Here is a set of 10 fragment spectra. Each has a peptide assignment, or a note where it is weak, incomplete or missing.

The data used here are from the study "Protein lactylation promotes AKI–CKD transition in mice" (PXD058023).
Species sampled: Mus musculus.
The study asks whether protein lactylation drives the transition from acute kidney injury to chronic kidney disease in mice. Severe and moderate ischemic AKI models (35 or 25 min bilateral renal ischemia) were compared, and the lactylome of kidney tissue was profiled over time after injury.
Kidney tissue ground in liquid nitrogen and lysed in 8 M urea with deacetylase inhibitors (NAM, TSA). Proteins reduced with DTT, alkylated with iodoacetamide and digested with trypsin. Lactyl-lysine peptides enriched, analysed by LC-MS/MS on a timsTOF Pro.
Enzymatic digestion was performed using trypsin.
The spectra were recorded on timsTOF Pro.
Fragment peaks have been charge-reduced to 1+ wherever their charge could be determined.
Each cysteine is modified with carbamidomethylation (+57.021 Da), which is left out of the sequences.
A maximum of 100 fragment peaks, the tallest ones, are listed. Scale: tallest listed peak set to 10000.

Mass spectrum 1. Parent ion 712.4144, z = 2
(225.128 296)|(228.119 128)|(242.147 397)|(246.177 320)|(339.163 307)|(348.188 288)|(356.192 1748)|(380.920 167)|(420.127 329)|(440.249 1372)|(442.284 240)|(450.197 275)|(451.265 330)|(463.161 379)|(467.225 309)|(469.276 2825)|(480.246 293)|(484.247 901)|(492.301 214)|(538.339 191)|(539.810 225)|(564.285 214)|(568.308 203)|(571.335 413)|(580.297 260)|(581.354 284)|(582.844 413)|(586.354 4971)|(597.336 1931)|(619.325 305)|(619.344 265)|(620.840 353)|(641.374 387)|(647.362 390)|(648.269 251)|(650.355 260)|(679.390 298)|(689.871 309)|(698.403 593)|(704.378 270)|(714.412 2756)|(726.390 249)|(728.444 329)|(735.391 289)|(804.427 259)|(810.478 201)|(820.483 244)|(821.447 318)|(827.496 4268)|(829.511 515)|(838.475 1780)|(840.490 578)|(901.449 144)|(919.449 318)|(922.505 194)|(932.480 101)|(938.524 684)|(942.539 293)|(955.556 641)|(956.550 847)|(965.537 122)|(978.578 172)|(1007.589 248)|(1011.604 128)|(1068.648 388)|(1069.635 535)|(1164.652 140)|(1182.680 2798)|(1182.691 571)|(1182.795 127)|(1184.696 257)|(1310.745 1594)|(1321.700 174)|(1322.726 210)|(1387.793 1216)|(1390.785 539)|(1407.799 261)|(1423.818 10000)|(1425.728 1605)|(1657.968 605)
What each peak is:
y_5	586.354
y_6 +Q	714.412
y_7 +L	827.496
y_8 +Q	955.556
y_9 +L	1068.648
y_10 +N	1182.680
y_11 +Q	1310.745
b_2 +LQ	242.147
b_3 +N	356.192
b_4 +L	469.276
b_5 +Q	597.336
b_7 +LQ	838.475
y_7-NH3	810.478
y_8-NH3	938.524
y_11-NH3++	647.362
b_3-NH3	339.163
b_4-H2O	451.265
b_7-NH3	821.447
precursor	1423.818
internal-PGK[hydroxyisobutyryl]A	440.249
internal-QNLQ	484.247
Proposed peptide: LQNLQLQPGK[hydroxyisobutyryl]AK (0.70); else LQNLQLQPGKAK[hydroxyisobutyryl] (0.15)
The site of the modification is ambiguous.

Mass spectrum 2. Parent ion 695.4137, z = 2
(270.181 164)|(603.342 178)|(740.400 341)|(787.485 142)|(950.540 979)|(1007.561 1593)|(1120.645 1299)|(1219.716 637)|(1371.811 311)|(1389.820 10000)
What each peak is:
y_4	603.342
y_5 +H	740.400
y_7 +PI	950.540
y_8 +G	1007.561
y_9 +L	1120.645
y_10 +V	1219.716
b_3 +GLV	270.181
b_8	787.485
precursor	1389.820
Proposed peptide: GLVLGPIHK[hydroxyisobutyryl]NQK (0.85)
Modified residues: hydroxyisobutyrylation on K9
Intensity explained: 98%
Cleavages seen: 6 of 11
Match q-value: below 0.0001

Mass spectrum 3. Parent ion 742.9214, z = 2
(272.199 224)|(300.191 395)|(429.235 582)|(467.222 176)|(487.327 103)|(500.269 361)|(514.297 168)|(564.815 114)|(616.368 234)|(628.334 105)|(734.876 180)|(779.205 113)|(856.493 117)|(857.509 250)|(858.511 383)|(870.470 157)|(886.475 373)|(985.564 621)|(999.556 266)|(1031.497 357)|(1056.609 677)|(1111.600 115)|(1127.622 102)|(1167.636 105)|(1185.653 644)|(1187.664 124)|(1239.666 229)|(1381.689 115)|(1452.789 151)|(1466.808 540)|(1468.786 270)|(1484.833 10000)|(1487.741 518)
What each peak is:
y_4	487.327
y_5 +E	616.368
y_7 +LQ	857.509
y_8 +Q	985.564
y_9 +A	1056.609
y_10 +E	1185.653
b_2 +K[Lactyl]V	300.191
b_3 +E	429.235
b_4 +A	500.269
b_5 +Q	628.334
b_9	1111.600
b_10 +Q	1239.666
y_10-H2O	1167.636
a_2	272.199
precursor	1484.833
Proposed peptide: K[Lactyl]VEAQLQELQVK (0.90)
Modified residues: lactylation on K1
Intensity explained: 78%
Cleavages seen: 8 of 11
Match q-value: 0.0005

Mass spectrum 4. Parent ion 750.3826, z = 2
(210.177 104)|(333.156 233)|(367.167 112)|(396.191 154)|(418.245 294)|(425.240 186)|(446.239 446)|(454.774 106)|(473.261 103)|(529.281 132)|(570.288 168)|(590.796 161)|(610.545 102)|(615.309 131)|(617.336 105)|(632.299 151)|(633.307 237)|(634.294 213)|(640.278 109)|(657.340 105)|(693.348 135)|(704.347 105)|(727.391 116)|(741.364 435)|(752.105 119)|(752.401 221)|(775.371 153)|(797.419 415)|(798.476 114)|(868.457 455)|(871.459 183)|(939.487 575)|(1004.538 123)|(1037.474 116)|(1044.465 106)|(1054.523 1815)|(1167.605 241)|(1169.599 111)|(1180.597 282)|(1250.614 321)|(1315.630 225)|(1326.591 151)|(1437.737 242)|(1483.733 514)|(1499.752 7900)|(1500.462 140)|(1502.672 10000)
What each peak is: -
Proposed peptide: unassigned

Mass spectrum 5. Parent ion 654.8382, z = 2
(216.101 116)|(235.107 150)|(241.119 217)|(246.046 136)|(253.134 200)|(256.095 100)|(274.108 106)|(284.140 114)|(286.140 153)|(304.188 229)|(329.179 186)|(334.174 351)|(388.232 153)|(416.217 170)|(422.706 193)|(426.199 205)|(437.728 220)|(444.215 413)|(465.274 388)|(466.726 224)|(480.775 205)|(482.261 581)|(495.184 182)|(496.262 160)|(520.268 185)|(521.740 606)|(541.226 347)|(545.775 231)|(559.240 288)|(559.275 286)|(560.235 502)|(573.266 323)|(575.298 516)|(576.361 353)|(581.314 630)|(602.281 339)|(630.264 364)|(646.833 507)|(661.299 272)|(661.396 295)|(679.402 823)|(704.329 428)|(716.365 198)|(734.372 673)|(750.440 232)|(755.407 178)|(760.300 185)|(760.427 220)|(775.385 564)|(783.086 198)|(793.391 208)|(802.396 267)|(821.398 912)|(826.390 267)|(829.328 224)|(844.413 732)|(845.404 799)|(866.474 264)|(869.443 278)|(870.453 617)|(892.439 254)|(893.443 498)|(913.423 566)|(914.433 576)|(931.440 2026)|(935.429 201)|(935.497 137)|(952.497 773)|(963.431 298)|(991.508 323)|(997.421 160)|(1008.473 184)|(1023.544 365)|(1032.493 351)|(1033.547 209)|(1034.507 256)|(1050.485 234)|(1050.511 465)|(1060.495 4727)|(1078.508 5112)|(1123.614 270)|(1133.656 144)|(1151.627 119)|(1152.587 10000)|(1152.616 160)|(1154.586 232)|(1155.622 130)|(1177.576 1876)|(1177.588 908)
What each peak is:
y_4	465.274
y_5 +K[hydroxyisobutyryl]	679.402
y_6 +A	750.440
y_8 +SD	952.497
y_9 +A	1023.544
b_3 +GEV	286.140
b_5 +AS	444.215
b_6 +D	559.240
b_7 +A	630.264
b_8 +K[hydroxyisobutyryl]	844.413
b_8++	422.706
b_9 +S	931.440
b_10 +F	1078.508
b_11 +V	1177.576
y_5-H2O	661.396
b_5-H2O	426.199
b_6-H2O	541.226
b_8-H2O	826.390
b_9-H2O	913.423
b_10-H2O	1060.495
a_5	416.217
a_7	602.281
a_10	1050.511
internal-SFV	334.174
b_9-H2O isotope	914.433
Proposed peptide: GEVASDAK[hydroxyisobutyryl]SFVL (0.90)
Modified residues: hydroxyisobutyrylation on K8
Intensity explained: 43%
Cleavages seen: 9 of 11
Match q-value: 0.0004

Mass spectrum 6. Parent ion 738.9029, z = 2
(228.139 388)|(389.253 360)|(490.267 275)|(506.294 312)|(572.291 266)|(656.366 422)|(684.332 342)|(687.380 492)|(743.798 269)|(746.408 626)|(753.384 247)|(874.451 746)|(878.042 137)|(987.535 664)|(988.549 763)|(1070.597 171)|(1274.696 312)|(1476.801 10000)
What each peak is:
y_2 +K[hydroxyisobutyryl]R	389.253
y_5 +GYH	746.408
y_6 +Q	874.451
y_7 +I	987.535
b_2 +VQ	228.139
b_4 +YV	490.267
precursor	1476.801
Proposed peptide: VQYVIQGYHK[hydroxyisobutyryl]R (0.85)
Modified residues: hydroxyisobutyrylation on K10
Intensity explained: 78%
Cleavages seen: 5 of 10
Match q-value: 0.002

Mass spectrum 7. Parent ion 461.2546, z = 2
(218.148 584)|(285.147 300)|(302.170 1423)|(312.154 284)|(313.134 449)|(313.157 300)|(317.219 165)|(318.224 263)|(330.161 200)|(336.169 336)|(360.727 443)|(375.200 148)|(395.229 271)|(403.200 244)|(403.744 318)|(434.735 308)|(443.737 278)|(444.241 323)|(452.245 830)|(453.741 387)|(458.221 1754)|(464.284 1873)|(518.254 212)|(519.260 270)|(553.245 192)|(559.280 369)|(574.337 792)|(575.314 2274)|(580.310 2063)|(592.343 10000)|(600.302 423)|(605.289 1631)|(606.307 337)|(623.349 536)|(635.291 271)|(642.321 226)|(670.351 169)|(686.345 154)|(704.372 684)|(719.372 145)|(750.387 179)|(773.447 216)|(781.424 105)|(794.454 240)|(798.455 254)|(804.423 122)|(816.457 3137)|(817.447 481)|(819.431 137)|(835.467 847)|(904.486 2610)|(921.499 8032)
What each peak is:
y_2 +AK	218.148
y_3 +V	317.219
y_4 +F	464.284
y_5 +Q	592.343
y_6++ +K[hydroxyisobutyryl]	403.744
b_2 +DK[hydroxyisobutyryl]	330.161
b_3 +Q	458.221
b_4 +F	605.289
b_5 +V	704.372
y_5-NH3	575.314
y_6-NH3++	395.229
b_2-H2O	312.154
b_2-NH3	313.134
b_5-H2O	686.345
a_2	302.170
precursor-H2O++	452.245
precursor	921.499
internal-QFV	375.200
Proposed peptide: DK[hydroxyisobutyryl]QFVAK (0.90)
Modified residues: hydroxyisobutyrylation on K2
Intensity explained: 64%
Cleavages seen: 5 of 6
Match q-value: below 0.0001

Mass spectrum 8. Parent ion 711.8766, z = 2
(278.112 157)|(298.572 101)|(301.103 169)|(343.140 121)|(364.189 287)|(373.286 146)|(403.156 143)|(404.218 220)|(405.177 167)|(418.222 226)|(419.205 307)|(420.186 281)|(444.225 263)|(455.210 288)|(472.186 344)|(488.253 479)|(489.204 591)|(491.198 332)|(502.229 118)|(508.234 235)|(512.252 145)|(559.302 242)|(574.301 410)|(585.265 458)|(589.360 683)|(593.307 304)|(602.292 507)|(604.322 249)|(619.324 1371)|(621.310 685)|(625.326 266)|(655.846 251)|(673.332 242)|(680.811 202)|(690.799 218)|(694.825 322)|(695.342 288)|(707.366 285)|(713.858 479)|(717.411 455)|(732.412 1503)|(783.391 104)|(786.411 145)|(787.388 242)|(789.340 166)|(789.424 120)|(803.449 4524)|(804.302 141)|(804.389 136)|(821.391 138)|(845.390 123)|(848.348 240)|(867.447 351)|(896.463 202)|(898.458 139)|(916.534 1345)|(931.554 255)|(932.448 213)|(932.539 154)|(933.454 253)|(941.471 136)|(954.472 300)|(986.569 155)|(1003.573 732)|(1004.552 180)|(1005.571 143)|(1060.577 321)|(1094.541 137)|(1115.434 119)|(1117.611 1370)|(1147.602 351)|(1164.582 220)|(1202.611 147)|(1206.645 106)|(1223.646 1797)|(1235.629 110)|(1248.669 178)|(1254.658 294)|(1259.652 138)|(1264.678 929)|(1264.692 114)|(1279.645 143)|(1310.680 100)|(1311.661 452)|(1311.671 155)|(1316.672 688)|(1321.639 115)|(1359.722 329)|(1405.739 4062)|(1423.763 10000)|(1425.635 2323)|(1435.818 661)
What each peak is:
y_4	619.324
y_5 +I	732.412
y_6 +A	803.449
y_7 +I	916.534
y_8 +S	1003.573
y_9 +N	1117.611
y_9++	559.302
y_10 +F	1264.678
b_4	420.186
b_9	933.454
b_10 +K[hydroxyisobutyryl]	1147.602
b_10++	574.301
b_4-NH3	403.156
b_5-H2O	489.204
b_6-H2O	602.292
b_7-H2O	673.332
b_8-H2O	786.411
b_8-NH3	787.388
Proposed peptide: SAFNSIAIEK[hydroxyisobutyryl]EK (0.80); else SAFNSIAIEKEK[hydroxyisobutyryl] (0.10)
The site of the modification is ambiguous.

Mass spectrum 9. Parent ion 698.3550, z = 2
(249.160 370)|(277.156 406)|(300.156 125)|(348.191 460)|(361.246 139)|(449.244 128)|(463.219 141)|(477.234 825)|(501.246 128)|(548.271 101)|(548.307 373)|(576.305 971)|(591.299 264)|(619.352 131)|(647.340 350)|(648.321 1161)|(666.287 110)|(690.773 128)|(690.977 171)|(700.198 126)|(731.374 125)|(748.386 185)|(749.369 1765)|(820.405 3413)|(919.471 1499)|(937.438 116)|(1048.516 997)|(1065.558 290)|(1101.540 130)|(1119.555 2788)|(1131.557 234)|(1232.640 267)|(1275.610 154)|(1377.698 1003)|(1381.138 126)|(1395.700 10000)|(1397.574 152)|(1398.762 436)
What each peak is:
y_2 +K[hydroxyisobutyryl]K	361.246
y_4 +DD	591.299
y_5 +G	648.321
y_6 +T	749.369
y_7 +A	820.405
y_8 +V	919.471
y_9 +E	1048.516
y_10 +A	1119.555
y_11 +L	1232.640
b_2 +YL	277.156
b_3 +A	348.191
b_4 +E	477.234
b_5 +V	576.305
b_6 +A	647.340
b_7 +T	748.386
y_10-H2O	1101.540
a_2	249.160
a_5	548.307
precursor	1395.700
internal-AEV	300.156
Proposed peptide: YLAEVATGDDK[hydroxyisobutyryl]K (0.90)
Modified residues: hydroxyisobutyrylation on K11
Intensity explained: 87%
Cleavages seen: 9 of 11
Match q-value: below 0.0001

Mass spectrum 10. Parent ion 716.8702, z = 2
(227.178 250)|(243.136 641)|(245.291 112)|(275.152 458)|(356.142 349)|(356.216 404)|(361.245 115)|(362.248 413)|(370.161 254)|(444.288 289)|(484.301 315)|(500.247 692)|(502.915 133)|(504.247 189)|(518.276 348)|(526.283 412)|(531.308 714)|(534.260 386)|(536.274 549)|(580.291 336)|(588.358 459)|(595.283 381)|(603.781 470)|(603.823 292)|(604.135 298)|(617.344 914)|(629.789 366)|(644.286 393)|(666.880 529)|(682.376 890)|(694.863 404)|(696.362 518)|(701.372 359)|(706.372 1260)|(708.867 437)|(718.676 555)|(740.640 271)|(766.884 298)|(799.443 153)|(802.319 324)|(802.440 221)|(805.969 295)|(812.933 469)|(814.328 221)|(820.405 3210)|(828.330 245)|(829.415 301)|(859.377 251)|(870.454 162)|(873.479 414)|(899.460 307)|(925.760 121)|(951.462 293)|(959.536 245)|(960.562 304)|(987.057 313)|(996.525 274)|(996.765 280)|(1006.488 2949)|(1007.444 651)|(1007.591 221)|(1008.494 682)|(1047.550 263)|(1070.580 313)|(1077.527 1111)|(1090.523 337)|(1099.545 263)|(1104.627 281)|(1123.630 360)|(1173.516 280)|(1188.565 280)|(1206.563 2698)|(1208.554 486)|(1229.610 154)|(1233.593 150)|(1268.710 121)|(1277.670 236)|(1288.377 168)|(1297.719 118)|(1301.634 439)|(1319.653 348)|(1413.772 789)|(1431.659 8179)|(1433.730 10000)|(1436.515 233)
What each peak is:
y_2 +K[hydroxyisobutyryl]K	361.245
y_6	820.405
y_7 +W	1006.488
y_8 +A	1077.527
y_9 +E	1206.563
y_9++	603.781
y_10 +L	1319.653
b_2 +IL	227.178
b_3 +E	356.216
b_7	829.415
y_9-H2O	1188.565
y_9-NH3++	595.283
y_10-H2O	1301.634
Proposed peptide: ILEAWDTNEK[hydroxyisobutyryl]K (0.75); else ILEAWDTNEKK[hydroxyisobutyryl] (0.15)
The site of the modification is ambiguous.